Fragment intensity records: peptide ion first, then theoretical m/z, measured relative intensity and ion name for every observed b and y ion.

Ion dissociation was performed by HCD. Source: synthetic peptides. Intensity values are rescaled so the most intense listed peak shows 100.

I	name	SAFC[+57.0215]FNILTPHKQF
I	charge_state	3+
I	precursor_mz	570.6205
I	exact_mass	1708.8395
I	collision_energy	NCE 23
m/z          Height       label
======================================
159.08       36           b2
166.09       4            y1
280.15       2            y4++
294.14       5            y2
306.14       10           b3
328.68       15           y5++
379.20       10           y6++
422.24       8            y3
435.75       2            y7++
466.18       4            b4
492.29       3            y8++
549.31       13           y9++
559.30       6            y4
613.24       1            b5
622.84       52           y10++
656.35       35           y5
702.86       69           y11++
727.29       6            b6
757.40       21           y6
776.39       100          y12++
811.91       3            y13++
840.37       9            b7
870.48       13           y7
953.45       1            b8
983.57       3            y8
1097.61      2            y9
1244.68      3            y10

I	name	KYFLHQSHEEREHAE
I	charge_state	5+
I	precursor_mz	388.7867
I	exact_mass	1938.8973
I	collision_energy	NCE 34
m/z          Height       label
======================================
148.06       100          y1
219.10       30           y2
292.17       3            b2
321.15       8            y5++
345.19       5            b5++
356.16       6            y3
375.16       2            y9+++
385.68       16           y6++
450.20       12           y7++
463.54       43           y11+++
501.23       15           y12+++
518.73       14           y8++
528.92       2            b12+++
550.25       11           y13+++
562.24       14           y9++
626.27       9            y10++
641.30       5            y5
694.80       19           y11++
751.34       3            y12++
770.34       8            y6
899.39       6            y7
1036.44      2            y8
1123.48      4            y9

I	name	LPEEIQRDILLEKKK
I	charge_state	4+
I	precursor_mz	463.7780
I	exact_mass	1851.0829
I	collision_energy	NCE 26
m/z          Height       label
======================================
147.11       4            y1
202.15       1            y3++
211.14       3            b2
266.68       1            y4++
275.21       2            y2
323.22       1            y5++
340.19       1            b3
379.76       1            y6++
381.58       1            y9+++
403.30       2            y3
424.27       1            y10+++
433.74       1            b7++
436.30       1            y7++
461.96       1            y11+++
469.23       1            b4
491.25       6            b8++
493.82       1            y8++
504.98       2            y12+++
532.35       3            y4
547.80       6            b9++
547.99       12           y13+++
569.33       1            b14+++
571.87       1            y9++
580.34       100          y14+++
582.31       1            b5
604.34       2            b10++
635.90       1            y10++
645.43       3            y5
692.44       2            y11++
756.96       4            y12++
758.51       1            y6
821.48       3            y13++
871.60       1            y7
981.50       1            b8
1094.58      1            b9
1207.67      1            b10

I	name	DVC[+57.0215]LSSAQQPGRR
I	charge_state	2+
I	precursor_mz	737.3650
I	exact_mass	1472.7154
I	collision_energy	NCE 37
m/z          Height       label
======================================
175.12       52           y1
215.10       24           b2
371.21       7            y6++
375.13       71           b3
406.73       4            y7++
450.24       9            y8++
485.29       20           y4
488.22       9            b4
493.76       9            y9++
550.30       12           y10++
575.25       5            b5
613.35       5            y5
630.32       34           y11++
679.85       100          y12++
733.32       3            b7
741.41       3            y6
899.48       9            y8
986.51       20           y9
989.44       3            b9
1099.60      6            y10
1259.63      4            y11
1299.61      8            b12

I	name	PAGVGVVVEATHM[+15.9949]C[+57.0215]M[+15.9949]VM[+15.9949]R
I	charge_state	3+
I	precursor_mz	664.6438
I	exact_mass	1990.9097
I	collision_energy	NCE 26
m/z          Height       label
======================================
169.10       47           b2
175.12       9            y1
226.12       38           b3
325.19       37           b4
382.21       8            b5
481.28       20           b6
580.35       7            b7
632.82       10           b13++
706.79       21           y11++
756.33       44           y12++
805.86       8            y13++
834.37       100          y14++
835.89       6            b16++
883.91       18           y15++
912.42       74           y16++
947.94       40           y17++

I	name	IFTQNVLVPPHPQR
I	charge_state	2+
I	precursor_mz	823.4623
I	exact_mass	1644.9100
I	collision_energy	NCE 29
m/z          Height       label
======================================
175.12       2            y1
261.16       5            b2
303.18       1            y2
362.21       2            b3
400.23       11           y3
490.27       1            b4
537.29       2            y4
604.31       3            b5
634.34       4            y5
642.86       1            y11++
672.38       1            b12++
693.39       2            y12++
703.38       8            b6
731.39       100          y6
816.46       4            b7
830.46       14           y7
915.53       2            b8
943.55       22           y8
1042.62      6            y9
1156.66      7            y10
1284.72      2            y11
1385.76      2            y12